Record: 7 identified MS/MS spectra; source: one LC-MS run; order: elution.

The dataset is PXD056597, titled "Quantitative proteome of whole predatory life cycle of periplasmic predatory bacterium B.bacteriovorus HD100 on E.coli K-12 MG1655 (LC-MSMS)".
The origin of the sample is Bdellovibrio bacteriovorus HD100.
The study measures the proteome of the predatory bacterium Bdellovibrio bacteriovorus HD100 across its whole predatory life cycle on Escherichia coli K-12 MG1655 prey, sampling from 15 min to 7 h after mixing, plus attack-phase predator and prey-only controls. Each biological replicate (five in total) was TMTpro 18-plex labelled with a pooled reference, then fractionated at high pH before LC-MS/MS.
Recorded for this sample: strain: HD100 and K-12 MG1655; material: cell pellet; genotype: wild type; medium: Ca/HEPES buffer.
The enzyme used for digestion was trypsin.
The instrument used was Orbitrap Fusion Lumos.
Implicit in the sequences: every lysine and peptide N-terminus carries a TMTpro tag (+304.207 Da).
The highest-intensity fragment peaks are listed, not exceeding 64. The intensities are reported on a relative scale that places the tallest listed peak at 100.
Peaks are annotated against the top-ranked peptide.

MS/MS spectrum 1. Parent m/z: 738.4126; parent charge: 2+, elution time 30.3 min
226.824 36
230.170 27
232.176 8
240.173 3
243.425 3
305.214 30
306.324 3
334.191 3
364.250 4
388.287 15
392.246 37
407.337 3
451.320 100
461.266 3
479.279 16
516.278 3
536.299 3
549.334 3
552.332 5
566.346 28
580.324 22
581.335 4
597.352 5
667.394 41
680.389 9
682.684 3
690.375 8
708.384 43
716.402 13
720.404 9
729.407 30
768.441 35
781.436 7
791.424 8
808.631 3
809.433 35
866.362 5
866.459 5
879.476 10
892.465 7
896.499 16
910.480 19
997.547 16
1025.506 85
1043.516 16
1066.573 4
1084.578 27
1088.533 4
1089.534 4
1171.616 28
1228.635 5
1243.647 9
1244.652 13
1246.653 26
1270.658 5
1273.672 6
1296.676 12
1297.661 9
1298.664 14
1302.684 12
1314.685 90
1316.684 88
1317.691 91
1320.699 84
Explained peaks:
y1: 451.320
y2: 566.346
y3: 667.394
y4: 768.441
y5: 896.499
y6: 997.547
y7: 1084.578
b1: 392.246
b2: 479.279
b3: 580.324
b4: 708.384
b5: 809.433
b6: 910.480
b7: 1025.506
y5-NH3: 879.476
y7-H2O: 1066.573
b2-H2O: 461.266
b4-H2O: 690.375
b5-H2O: 791.424
b6-H2O: 892.465
a1: 364.250
a3: 552.332
a4: 680.389
a5: 781.436
parent-H2O 2+: 729.407
intact tag: 305.214
Putative IDs:
  SSTQTTDK 99%
Formula: C49[13C]14H108N12[15N]4O23; Backbone bonds with an ion: 7 of 7; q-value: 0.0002

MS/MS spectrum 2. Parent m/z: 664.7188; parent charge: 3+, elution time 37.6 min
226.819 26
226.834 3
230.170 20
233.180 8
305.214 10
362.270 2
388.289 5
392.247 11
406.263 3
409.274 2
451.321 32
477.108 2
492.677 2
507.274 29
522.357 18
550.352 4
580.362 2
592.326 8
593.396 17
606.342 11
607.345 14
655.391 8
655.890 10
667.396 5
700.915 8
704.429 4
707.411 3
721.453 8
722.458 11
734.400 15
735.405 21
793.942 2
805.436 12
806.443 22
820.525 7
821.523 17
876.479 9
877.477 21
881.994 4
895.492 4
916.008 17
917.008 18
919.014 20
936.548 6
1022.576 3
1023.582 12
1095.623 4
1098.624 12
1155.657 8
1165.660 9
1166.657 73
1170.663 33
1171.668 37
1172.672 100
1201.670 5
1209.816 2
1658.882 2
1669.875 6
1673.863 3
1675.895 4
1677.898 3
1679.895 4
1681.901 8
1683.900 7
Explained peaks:
y1: 451.321
y2: 580.362
y3: 667.396
y4 2+: 550.352
y7 2+: 700.915
y9 2+: 793.942
b1: 406.263
b3: 592.326
intact tag: 305.214
Putative IDs:
  TADTAEKSEK 90%
Formula: C67[13C]21H149N15[15N]6O29; Backbone bonds with an ion: 6 of 9; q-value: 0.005
Apparently also in the isolation window: SDVQAAK/2 at m/z 663.90, with b2 507.274, y2 522.357, y3 593.396, b3 606.342, y4 721.453, b4 734.400, b5 805.436, y5 820.525, b6 876.479

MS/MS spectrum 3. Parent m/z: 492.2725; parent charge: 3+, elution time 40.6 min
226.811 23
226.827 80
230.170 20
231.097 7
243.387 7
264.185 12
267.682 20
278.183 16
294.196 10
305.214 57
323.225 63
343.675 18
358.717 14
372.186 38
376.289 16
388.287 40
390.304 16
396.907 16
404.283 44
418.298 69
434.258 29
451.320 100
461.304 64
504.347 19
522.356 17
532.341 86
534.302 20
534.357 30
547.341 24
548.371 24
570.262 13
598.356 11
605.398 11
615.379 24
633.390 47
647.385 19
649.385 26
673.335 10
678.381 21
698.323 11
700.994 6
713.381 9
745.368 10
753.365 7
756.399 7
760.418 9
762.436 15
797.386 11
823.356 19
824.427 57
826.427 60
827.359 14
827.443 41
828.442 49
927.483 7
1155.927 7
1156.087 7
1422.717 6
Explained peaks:
y1: 451.320
y2: 598.356
y3: 713.381
b1: 404.283
b2: 461.304
b3: 532.341
b4: 633.390
b5: 762.436
y2-CH4SO: 534.357
y3-CH4SO: 649.385
b4-H2O: 615.379
a1: 376.289
a3: 504.347
a4: 605.398
intact tag: 305.214
Putative IDs:
  VGATEDM[Oxidation]K 99%
Formula: C50[13C]14H109N11[15N]4O21S; Backbone bonds with an ion: 7 of 7; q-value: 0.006

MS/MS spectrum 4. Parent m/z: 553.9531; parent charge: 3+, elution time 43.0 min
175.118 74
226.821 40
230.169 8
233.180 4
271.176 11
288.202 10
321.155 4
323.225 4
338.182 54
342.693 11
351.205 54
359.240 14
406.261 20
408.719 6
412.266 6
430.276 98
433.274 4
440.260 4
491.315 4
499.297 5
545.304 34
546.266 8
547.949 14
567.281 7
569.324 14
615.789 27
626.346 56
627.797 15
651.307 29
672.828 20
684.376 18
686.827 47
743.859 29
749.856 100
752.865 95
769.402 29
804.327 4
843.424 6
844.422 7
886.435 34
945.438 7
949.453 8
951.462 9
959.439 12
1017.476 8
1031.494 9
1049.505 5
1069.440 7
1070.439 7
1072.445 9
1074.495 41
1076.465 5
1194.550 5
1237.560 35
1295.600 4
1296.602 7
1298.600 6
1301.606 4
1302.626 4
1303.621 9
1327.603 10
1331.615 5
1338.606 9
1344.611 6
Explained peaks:
y1: 175.118
y2: 288.202
y3: 359.240
y4: 430.276
y5: 545.304
y6 2+: 351.205
y7 2+: 408.719
y10 2+: 546.266
y11 2+: 627.797
b1: 406.261
b2: 569.324
b3: 626.346
b5: 844.422
b6: 959.439
b8 2+: 615.789
b9: 1301.606
b9 2+: 651.307
b10 2+: 686.827
y2-NH3: 271.176
y4-H2O: 412.266
y6-NH3: 684.376
y6-NH3 2+: 342.693
y8-NH3: 886.435
y9-NH3: 1017.476
y10-NH3: 1074.495
y11-NH3: 1237.560
parent-H2O 3+: 547.949
Putative IDs:
  TYGMSDRDAALR 99%
Formula: C63[13C]7H115N19[15N]2O23S; Backbone bonds with an ion: 10 of 11; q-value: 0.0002

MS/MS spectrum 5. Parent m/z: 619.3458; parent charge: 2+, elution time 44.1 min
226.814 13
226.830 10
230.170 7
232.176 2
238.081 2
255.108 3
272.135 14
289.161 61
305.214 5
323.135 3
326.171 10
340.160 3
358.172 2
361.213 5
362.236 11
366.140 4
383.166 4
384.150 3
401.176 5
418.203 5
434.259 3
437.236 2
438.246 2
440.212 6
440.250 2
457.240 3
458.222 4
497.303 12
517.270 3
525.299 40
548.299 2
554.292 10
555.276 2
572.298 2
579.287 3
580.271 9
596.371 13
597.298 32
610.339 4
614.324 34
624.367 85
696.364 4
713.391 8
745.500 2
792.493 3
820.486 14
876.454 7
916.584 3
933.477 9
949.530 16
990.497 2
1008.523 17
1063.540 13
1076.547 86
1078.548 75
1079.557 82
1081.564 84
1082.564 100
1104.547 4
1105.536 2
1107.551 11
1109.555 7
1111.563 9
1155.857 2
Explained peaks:
y2: 289.161
y3: 418.203
y4: 517.270
y5: 614.324
y6: 713.391
y7: 876.454
b1: 362.236
b2: 525.299
b3: 624.367
b5: 820.486
b6: 949.530
y2-NH3: 272.135
y3-NH3: 401.176
y5-NH3: 597.298
y6-NH3: 696.364
a2: 497.303
a3: 596.371
a5: 792.493
parent-H2O 2+: 610.339
PVE internal: 326.171
PVEN internal: 440.212
intact tag: 305.214
Putative IDs:
  GYVPVENR 99%
Formula: C49[13C]7H89N13[15N]2O16; Backbone bonds with an ion: 6 of 7; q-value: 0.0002

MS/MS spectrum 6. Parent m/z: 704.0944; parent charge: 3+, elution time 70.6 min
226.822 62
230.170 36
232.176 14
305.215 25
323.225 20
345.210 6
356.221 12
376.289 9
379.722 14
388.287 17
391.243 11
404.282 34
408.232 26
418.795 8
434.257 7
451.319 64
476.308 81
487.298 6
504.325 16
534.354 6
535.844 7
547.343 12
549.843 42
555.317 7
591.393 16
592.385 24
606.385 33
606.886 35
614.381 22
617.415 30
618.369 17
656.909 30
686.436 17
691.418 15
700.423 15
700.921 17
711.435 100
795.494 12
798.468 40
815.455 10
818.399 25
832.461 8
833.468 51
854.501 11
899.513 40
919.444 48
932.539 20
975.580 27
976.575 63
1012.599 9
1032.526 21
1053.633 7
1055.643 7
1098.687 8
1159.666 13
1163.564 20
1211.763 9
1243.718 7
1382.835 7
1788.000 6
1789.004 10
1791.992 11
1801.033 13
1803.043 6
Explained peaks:
y1: 451.319
y2: 614.381
y3: 711.435
y3 2+: 356.221
y4: 798.468
y5: 899.513
y6: 1012.599
y7: 1159.666
b1: 404.282
b2 2+: 418.795
b3 2+: 476.308
b4: 1098.687
b4 2+: 549.843
b5: 1211.763
b5 2+: 606.385
b6 2+: 656.909
b7 2+: 700.423
b7-H2O 2+: 691.418
a1: 376.289
parent 2+: 1055.643
intact tag: 305.215
b5 2+ isotope: 606.886
b7 2+ isotope: 700.921
Putative IDs:
  VKDFITSPYK 99%
Formula: C81[13C]21H163N15[15N]6O25; Backbone bonds with an ion: 9 of 9; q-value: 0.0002

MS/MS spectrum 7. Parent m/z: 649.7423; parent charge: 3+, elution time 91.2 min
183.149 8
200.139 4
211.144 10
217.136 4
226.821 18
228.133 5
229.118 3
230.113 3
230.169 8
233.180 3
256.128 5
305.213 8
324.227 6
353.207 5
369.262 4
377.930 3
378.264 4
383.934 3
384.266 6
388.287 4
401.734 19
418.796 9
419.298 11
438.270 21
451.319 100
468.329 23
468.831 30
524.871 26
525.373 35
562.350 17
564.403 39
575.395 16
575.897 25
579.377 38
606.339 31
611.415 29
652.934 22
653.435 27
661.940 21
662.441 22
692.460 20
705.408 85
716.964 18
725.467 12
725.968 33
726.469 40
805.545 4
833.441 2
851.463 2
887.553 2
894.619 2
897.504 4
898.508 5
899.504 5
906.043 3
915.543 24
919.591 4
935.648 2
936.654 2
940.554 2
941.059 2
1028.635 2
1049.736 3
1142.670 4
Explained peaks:
y1: 451.319
y2: 579.377
y3: 692.460
y4: 805.545
y5: 919.591
b3: 606.339
b4: 705.408
b6: 915.543
b7: 1028.635
b8: 1142.670
y2-NH3: 562.350
a6: 887.553
PLL internal: 324.227
PLLN internal: 438.270
intact tag: 305.213
Putative IDs:
  DSVVPLLNLIQK 99%
Formula: C77[13C]14H157N17[15N]4O24; Backbone bonds with an ion: 8 of 11; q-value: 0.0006